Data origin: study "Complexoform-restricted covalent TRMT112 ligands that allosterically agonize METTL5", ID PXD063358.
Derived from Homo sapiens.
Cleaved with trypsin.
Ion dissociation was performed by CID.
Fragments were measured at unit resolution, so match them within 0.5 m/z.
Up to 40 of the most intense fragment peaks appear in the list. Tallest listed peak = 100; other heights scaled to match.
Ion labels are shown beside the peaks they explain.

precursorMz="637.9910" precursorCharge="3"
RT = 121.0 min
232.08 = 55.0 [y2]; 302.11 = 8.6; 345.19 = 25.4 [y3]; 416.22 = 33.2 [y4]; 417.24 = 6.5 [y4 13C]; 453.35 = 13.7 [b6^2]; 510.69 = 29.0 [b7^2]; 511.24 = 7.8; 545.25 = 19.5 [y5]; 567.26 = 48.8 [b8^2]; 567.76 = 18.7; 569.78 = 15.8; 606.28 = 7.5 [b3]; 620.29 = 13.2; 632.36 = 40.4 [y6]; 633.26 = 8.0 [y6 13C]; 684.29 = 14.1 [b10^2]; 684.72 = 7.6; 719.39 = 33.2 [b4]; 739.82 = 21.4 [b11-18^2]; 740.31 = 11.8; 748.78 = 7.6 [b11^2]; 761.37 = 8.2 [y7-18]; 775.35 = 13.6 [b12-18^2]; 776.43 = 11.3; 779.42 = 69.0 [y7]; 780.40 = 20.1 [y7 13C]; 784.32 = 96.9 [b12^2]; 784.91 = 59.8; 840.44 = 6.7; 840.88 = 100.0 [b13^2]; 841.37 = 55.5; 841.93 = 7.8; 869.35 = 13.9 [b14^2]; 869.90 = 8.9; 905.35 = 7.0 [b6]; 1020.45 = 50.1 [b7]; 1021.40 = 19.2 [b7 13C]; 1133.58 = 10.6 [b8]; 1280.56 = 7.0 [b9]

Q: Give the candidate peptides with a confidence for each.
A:
- (tmtpro)-GEDIGEDLFSEALGR, 99%

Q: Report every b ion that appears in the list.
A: b3, b4, b6, b7, b8, b9, b10, b11, b12, b13 and b14.

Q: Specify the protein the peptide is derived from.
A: GH3 domain-containing protein (GHDC, Q8N2G8), residues 394 to 408.

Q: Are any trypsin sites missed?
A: Missed sites: 0.

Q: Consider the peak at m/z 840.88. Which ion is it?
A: The peak at m/z 840.88 comes from b13^2, that is, the first 13 residues (GEDIGEDLFSEAL), charge 2+.